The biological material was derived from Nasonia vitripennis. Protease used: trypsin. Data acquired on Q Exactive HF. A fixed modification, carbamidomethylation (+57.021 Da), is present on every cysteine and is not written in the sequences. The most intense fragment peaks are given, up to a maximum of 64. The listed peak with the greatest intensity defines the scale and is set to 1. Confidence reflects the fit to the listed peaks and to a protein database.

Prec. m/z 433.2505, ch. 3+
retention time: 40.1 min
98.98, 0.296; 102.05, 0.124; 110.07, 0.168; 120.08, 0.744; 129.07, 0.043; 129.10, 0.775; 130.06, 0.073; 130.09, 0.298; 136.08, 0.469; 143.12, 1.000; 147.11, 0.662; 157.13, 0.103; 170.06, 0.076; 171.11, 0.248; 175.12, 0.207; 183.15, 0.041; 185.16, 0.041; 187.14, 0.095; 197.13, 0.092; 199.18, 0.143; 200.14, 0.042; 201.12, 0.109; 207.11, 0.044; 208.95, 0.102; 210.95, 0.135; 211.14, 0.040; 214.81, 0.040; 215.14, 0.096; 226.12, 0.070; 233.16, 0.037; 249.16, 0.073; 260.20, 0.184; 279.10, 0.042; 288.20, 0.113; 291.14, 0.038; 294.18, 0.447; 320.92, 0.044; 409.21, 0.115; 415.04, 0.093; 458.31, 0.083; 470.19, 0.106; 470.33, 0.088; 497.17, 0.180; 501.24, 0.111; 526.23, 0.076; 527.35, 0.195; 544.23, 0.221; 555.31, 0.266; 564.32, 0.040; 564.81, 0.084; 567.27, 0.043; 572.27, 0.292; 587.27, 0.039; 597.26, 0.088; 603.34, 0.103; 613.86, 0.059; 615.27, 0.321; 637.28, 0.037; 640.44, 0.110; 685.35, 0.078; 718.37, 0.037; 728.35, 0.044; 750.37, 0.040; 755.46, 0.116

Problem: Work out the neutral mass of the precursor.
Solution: The expression (m/z − 1.00728) × 3 evaluates to 1296.730 Da.

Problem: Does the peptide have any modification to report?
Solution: No modification to report.

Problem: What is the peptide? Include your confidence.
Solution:
1. AVEDKDIGPLIK | 0.99

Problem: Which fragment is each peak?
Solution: a2 143.12, y1-H2O 129.10, y1 147.11, y1-NH3 130.09, y10-H2O^2 555.31, b2 171.11, y5 527.35, y2 260.20, immonium E 102.05, y7 755.46, y6 640.44, y3^2 187.14, y4 470.33, y11^2 613.86, y10^2 564.32

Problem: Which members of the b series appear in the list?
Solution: b2.

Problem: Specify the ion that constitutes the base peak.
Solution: The annotation at m/z 143.12 is a2, which stands for the first 2 residues (AV), charge 1+, minus CO.